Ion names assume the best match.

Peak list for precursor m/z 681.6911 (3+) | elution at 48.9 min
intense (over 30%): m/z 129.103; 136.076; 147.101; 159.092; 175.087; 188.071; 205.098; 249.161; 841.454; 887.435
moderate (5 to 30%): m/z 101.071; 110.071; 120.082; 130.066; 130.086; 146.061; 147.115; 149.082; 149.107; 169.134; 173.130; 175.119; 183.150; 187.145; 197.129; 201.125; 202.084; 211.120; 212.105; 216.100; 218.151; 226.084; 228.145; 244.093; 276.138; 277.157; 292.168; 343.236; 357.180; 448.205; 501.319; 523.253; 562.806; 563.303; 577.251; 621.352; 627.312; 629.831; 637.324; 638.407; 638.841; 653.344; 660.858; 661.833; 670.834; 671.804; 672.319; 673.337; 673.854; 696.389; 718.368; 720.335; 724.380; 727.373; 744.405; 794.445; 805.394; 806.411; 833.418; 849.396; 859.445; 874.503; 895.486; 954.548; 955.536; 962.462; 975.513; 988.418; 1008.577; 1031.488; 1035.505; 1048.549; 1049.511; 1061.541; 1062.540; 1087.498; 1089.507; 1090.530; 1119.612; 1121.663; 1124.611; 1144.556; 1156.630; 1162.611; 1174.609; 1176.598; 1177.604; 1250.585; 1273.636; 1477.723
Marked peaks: 147.115: y1, 218.151: y2, 718.368: y6, 805.394: y7, 975.513: y9, 1062.540: y10, 1176.598: y11, 1273.636: y12, 637.324: y12²⁺, 129.103: y1-H2O, 130.086: y1-NH3, 201.125: y2-NH3, 523.253: y10-NH3²⁺, 841.454: y16-H2O²⁺, 101.071: a1, 1177.604: y11 13C
Matches:
1. QQSITVIPNSGLSEEEIAK	probable
Molecular formula: C87H147N23O33; Precursor mass error: -0.8 ppm; Explained intensity: 21%; Protein: Iron-sulfur cluster biogenesis chaperone, mitochondrial (SSQ1, Q05931); Location: 532-550; Precursor neutral mass: 2042.051 Da

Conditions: The biological material was derived from Saccharomyces cerevisiae. Conditions of this sample: material: mitochondria; genotype: fmp40 deletion; method: Orbitrap Exploris 480, DDA positive mode. The proteins underwent trypsin digestion. Spectra were acquired by HCD fragmentation.